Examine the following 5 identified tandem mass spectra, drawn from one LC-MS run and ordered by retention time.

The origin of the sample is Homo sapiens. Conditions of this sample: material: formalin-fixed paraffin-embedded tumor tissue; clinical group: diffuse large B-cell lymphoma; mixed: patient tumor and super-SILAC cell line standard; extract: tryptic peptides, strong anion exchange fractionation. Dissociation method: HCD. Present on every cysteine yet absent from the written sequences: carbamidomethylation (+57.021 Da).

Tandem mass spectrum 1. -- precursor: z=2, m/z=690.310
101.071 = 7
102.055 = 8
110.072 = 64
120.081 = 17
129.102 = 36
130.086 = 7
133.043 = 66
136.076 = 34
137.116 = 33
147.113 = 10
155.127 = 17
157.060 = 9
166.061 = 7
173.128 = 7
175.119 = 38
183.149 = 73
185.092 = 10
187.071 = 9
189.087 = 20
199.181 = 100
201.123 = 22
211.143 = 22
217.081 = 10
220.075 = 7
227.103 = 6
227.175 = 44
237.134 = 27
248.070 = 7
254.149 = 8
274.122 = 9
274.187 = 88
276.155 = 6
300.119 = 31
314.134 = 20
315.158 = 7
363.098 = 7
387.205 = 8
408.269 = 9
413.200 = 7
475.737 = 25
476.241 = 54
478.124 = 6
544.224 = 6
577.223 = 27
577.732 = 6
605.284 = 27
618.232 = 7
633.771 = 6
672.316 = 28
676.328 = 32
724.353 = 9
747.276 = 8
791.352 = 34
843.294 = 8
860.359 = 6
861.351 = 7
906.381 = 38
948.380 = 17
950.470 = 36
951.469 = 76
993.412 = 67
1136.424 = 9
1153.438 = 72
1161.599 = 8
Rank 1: LLCSDDAESDVR (confident)
Calculated monoisotopic mass: 1378.6035 Da
Share of listed intensity explained: 52%
Backbone bonds with an ion: 10 of 11
Fragment matches: 102.055 [imm(E)], 133.043 [imm(C(cam))], 175.119 [y1], 187.071 [int DA], 189.087 [int ES-CO], 199.181 [a2], 217.081 [int ES], 220.075 [int CS-CO], 227.175 [b2], 248.070 [int CS], 274.122 [int LC], 274.187 [y2], 363.098 [int CSD], 387.205 [b3], 476.241 [y4], 478.124 [int CSDD], 577.223 [y10++], 605.284 [y5], 633.771 [y11++], 676.328 [y6], 791.352 [y7], 906.381 [y8], 993.412 [y9], 1136.424 [y10-NH3], 1153.438 [y10]

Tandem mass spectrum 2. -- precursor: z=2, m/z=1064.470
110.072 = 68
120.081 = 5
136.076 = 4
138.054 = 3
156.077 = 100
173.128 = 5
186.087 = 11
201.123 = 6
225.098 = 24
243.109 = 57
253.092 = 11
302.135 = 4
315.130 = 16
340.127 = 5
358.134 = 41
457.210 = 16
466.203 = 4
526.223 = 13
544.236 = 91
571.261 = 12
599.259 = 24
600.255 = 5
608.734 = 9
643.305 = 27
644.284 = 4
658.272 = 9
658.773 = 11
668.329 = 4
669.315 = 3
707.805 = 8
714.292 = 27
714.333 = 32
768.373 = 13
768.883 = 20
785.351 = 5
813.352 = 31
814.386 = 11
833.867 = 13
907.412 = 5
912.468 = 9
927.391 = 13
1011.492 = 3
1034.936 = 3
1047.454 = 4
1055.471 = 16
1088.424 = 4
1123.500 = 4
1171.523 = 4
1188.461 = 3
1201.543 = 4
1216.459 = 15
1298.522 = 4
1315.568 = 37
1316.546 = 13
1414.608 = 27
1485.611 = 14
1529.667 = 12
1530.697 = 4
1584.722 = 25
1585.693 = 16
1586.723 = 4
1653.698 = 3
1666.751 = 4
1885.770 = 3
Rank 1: ANEFHDVNCEVVAVSVDSH (confident)
Calculated monoisotopic mass: 2126.9327 Da
Share of listed intensity explained: 80%
Backbone bonds with an ion: 16 of 18
Fragment matches: 110.072 [imm(H)], 120.081 [imm(F)], 156.077 [y1], 186.087 [b2], 225.098 [y2-H2O], 243.109 [y2], 253.092 [int HD], 302.135 [int SVD], 315.130 [b3], 340.127 [y3-H2O], 358.134 [y3], 457.210 [y4], 466.203 [int HDVN], 526.223 [y5-H2O], 544.236 [y5], 571.261 [a5], 599.259 [b5], 608.734 [b10++], 643.305 [y6], 658.272 [b11++], 658.773 [b11++ M+1], 707.805 [b12++], 714.292 [b6], 714.333 [y7], 813.352 [b7], 833.867 [y15++], 907.412 [y16++], 912.468 [y9], 927.391 [b8], 1055.471 [prec-H2O++], 1201.543 [y11], 1216.459 [b10], 1298.522 [b11-NH3], 1414.608 [b12], 1529.667 [y14], 1584.722 [b14], 1666.751 [y15]

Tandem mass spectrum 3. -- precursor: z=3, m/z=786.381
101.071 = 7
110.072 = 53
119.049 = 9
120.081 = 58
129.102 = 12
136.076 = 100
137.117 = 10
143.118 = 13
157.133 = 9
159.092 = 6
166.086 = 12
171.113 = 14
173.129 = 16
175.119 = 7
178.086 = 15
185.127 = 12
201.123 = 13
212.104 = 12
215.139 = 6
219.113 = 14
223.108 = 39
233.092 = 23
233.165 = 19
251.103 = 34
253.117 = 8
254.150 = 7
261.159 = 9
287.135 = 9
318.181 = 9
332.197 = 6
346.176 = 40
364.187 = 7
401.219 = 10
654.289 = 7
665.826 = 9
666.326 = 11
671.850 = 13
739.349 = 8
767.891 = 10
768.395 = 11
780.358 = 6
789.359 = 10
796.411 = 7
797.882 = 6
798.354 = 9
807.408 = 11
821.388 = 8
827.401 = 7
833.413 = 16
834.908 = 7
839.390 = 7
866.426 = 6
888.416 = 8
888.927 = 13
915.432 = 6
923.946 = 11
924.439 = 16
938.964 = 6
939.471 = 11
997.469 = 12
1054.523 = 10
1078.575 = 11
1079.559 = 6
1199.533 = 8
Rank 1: YSLFAVVNHQGTLESGHYTSF (probable)
Calculated monoisotopic mass: 2356.1124 Da
Share of listed intensity explained: 64%
Backbone bonds with an ion: 9 of 20
Fragment matches: 101.071 [imm(Q)], 110.072 [imm(H)], 120.081 [imm(F)], 136.076 [imm(Y)], 143.118 [int AV-CO], 166.086 [y1], 171.113 [int AV], 173.129 [int SL-CO], 201.123 [int SL], 215.139 [int TL], 219.113 [int FA], 223.108 [a2], 233.092 [b2-H2O], 233.165 [int LF-CO], 251.103 [b2], 253.117 [y2], 261.159 [int LF], 287.135 [int QGT], 318.181 [int FAV], 332.197 [int LFA], 346.176 [b3-H2O], 364.187 [b3], 654.289 [y5], 780.358 [y14-H2O++], 789.359 [y14++], 798.354 [y7], 888.416 [y16++], 915.432 [y17-NH3++], 923.946 [y17++], 997.469 [y18++]

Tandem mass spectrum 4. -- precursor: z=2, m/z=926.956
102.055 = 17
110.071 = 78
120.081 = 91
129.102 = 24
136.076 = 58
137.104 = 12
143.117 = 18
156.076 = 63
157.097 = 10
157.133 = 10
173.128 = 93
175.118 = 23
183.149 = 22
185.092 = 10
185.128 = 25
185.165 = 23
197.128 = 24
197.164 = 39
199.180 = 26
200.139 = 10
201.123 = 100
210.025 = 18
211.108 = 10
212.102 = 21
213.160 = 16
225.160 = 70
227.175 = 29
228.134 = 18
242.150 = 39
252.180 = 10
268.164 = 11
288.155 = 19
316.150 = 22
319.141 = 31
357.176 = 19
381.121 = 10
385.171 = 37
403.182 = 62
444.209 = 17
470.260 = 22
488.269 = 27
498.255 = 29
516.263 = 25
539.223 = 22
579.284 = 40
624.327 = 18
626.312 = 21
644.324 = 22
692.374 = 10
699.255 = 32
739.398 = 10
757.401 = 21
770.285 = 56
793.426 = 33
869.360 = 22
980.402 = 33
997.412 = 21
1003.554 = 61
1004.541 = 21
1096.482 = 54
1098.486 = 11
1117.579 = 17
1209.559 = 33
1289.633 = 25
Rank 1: SLSDIQIVQVACGYYH (probable)
Calculated monoisotopic mass: 1851.8825 Da
Share of listed intensity explained: 61%
Backbone bonds with an ion: 13 of 15
Fragment matches: 110.071 [imm(H)], 136.076 [imm(Y)], 156.076 [y1], 173.128 [a2], 185.165 [int IV-CO], 200.139 [int VQ-CO], 201.123 [b2], 213.160 [int IV], 228.134 [int VQ], 242.150 [int IQ], 288.155 [b3], 316.150 [int LSD], 319.141 [y2], 357.176 [int DIQ], 381.121 [int CGY], 385.171 [b4-H2O], 403.182 [b4], 444.209 [int SDIQ], 470.260 [int DIQI], 488.269 [a5], 498.255 [b5-H2O], 516.263 [b5], 539.223 [y4], 626.312 [b6-H2O], 644.324 [b6], 699.255 [y5], 739.398 [b7-H2O], 757.401 [b7], 770.285 [y6], 869.360 [y7], 980.402 [y8-NH3], 997.412 [y8], 1096.482 [y9], 1209.559 [y10]

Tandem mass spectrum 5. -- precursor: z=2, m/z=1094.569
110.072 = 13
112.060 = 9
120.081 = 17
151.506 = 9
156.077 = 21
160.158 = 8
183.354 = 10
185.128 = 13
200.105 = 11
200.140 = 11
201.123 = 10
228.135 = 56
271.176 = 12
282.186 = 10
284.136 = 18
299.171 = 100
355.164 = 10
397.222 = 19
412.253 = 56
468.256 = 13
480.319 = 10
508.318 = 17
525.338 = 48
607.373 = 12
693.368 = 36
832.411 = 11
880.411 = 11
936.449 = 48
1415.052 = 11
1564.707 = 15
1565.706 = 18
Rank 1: NLALLVGWEQQGGEGPAALGAH (confident)
Calculated monoisotopic mass: 2187.1073 Da
Share of listed intensity explained: 81%
Backbone bonds with an ion: 11 of 21
Fragment matches: 110.072 [imm(H)], 156.077 [y1], 185.128 [int LA], 200.140 [a2], 228.135 [b2], 271.176 [a3], 284.136 [y3], 299.171 [b3], 397.222 [y4], 412.253 [b4], 468.256 [y5], 508.318 [b5-NH3], 525.338 [b5], 607.373 [b6-NH3], 693.368 [y8], 880.411 [y18-NH3++], 936.449 [y11], 1564.707 [y16], 1565.706 [y16 M+1]